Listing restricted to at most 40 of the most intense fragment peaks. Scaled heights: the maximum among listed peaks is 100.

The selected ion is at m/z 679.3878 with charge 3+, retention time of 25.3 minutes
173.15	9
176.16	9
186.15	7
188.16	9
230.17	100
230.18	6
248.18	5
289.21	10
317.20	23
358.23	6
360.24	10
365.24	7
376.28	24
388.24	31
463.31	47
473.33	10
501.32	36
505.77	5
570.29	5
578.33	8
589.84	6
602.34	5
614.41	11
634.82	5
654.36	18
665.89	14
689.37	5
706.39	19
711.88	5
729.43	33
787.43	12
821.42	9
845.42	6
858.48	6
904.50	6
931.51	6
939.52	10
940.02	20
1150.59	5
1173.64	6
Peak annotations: 230.17 is cleaved tag, 463.31 is y2, 501.32 is b3, 729.43 is b5, 388.24 is b2, 376.28 is y1, 317.20 is b1, 706.39 is y4, 654.36 is y7(2+), 665.89 is b8(2+), 787.43 is b10(2+), 614.41 is b4, 473.33 is a3, 289.21 is a1, 360.24 is a2, 821.42 is y5, 578.33 is y3, 858.48 is b6, 589.84 is y6(2+), 602.34 is int DEK(+229.16), 711.88 is y8(2+), 689.37 is y4-NH3
Matches:
  (+229.16)-SALIDEK(+229.16)DQDSK(+229.16), firm
Modified residues: a TMT 6/10/11-plex tag on the N-terminus, a TMT 6/10/11-plex tag on K7 and a TMT 6/10/11-plex tag on K12
Bond coverage: 11 of 11
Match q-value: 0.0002
Source protein: Glutaredoxin-related protein 5, mitochondrial (Glrx5, D4ADD7)
Position in protein: 203-214
Species: Rattus norvegicus
Measured neutral mass: 2035.142 Da

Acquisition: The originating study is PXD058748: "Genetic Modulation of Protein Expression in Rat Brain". The specimen is from Rattus norvegicus. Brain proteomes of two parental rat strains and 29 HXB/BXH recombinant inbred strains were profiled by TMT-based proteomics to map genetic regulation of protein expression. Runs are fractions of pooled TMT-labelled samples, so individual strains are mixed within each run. Recorded for this sample: material: whole brain. Digestion enzyme: trypsin. Fragmentation: HCD; instrument: Orbitrap Fusion.